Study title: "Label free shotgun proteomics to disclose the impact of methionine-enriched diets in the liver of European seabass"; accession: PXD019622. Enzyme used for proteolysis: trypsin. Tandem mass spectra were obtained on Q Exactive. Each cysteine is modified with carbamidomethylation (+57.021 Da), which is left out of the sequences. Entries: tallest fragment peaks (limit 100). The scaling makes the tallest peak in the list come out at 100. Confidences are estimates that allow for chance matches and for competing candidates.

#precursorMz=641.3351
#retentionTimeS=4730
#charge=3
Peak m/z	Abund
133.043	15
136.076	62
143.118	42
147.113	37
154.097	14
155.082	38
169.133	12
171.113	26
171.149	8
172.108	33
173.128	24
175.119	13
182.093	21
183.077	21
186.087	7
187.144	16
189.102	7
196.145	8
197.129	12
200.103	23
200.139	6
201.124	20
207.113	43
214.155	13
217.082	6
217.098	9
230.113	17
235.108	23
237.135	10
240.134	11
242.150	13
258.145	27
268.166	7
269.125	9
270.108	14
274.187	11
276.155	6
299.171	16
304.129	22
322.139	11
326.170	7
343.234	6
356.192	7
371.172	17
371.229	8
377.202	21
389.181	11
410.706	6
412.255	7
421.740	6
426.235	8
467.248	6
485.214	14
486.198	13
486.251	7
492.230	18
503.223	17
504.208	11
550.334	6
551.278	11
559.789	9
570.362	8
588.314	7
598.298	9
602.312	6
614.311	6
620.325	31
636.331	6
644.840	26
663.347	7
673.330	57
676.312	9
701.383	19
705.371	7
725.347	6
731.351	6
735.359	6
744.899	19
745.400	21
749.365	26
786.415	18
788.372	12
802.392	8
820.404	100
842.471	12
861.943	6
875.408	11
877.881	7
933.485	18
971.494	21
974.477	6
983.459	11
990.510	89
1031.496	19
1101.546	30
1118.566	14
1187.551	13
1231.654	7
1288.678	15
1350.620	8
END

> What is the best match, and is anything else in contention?
QASFSIGLQGIAEKDTEK
Probability: 0.99

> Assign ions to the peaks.
147.113 y1+, 276.155 y2+, 377.202 y3+, 189.102 y3++, 492.230 y4+, 620.325 y5+, 749.365 y6+, 820.404 y7+, 410.706 y7++, 933.485 y8+, 467.248 y8++, 990.510 y9+, 1118.566 y10+, 559.789 y10++, 1231.654 y11+, 1288.678 y12+, 644.840 y12++, 701.383 y13++, 744.899 y14++, 861.943 y16++, 200.103 b2+, 258.145 y2-H2O+, 602.312 y5-H2O+, 731.351 y6-H2O+, 802.392 y7-H2O+, 1101.546 y10-NH3+, 551.278 y10-NH3++, 636.331 y12-NH3++, 182.093 b2-H2O+, 183.077 b2-NH3+, 269.125 b3-H2O+, 270.108 b3-NH3+, 503.223 b5-H2O+, 504.208 b5-NH3+, 673.330 b7-H2O+, 786.415 b8-H2O+, 971.494 b10-H2O+, 172.108 a2+, 143.118 internal IG-CO, 171.113 internal IG, 173.128 internal SI-CO, 186.087 internal QG, 201.124 internal SI, 207.113 internal SF-CO, 217.082 internal DT, 217.098 internal SF-H2O, 235.108 internal SF, 299.171 internal GLQ, 304.129 internal SFS-H2O, 322.139 internal SFS, 356.192 internal GLQG, 371.229 internal SIGL, 412.255 internal IGLQ, 745.400 y14++ isotope
Likely also present: QITQVYGFYDECLRK (3+, m/z 640.65): 242.150 b2+, 705.371 y5+, 983.459 y7+, 1187.551 y9+, 1350.620 y10+